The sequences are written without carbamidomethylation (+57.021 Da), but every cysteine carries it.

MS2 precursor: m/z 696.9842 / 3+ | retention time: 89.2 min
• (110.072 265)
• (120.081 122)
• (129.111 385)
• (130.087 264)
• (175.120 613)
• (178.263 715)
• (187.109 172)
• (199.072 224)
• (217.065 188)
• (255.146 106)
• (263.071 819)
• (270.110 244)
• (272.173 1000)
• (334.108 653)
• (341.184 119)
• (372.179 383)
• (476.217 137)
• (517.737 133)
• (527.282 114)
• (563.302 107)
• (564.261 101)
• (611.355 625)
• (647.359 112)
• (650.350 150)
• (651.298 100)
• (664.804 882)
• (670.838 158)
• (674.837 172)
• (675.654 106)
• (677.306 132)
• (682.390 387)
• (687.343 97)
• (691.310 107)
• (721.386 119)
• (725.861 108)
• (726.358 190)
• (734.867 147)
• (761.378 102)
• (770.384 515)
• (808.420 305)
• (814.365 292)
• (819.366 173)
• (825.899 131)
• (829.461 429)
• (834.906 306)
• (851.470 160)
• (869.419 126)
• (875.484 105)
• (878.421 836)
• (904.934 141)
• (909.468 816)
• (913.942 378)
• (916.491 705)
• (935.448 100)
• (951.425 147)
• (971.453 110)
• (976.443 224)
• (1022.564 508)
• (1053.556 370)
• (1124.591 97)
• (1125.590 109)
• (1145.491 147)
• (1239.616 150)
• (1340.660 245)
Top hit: M[+15.9949]DASEAQTDAHSFAPLEPR (almost certain)
Formula: C87H133N25O33S
Backbone bonds with an ion: 16 of 18
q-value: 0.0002
Protein match: Catalase-peroxidase (katG, Q2JZT8)
Protein positions: 559-577
Protein's organism: Rhizobium etli
Order taken from the database: P15-E17
Fragment annotation: immonium H = 110.072, immonium F = 120.081, y1 = 175.120, b2-CH4SO = 199.072, y2-NH3 = 255.146, b2 = 263.071, b3-CH4SO = 270.110, y2 = 272.173, b3 = 334.108, y9++ = 527.282, y5 = 611.355, y12++ = 670.838, precursor-CH4SO+++ = 675.654, y6 = 682.390, precursor-NH3+++ = 691.310, y13-H2O++ = 725.861, y13-NH3++ = 726.358, y13++ = 734.867, y14-H2O++ = 761.378, y14++ = 770.384, y15-H2O++ = 825.899, y7 = 829.461, y15++ = 834.906, y16-H2O++ = 869.419, y16++ = 878.421, y17-H2O++ = 904.934, y17++ = 913.942, y8 = 916.491, y18++ = 971.453, y9 = 1053.556, y10 = 1124.591, y10 M+1 = 1125.590, y11 = 1239.616, y12 = 1340.660

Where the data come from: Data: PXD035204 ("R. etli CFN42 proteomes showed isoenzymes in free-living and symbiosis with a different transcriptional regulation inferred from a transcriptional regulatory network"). The sample was obtained from Rhizobium etli CFN 42. The sample: strain: CFN42; material: bacteroids from root nodules; setting: symbiosis with Phaseolus vulgaris; time: 18 days post-inoculation. Protein digestion was performed with trypsin. Setup: LTQ, HCD.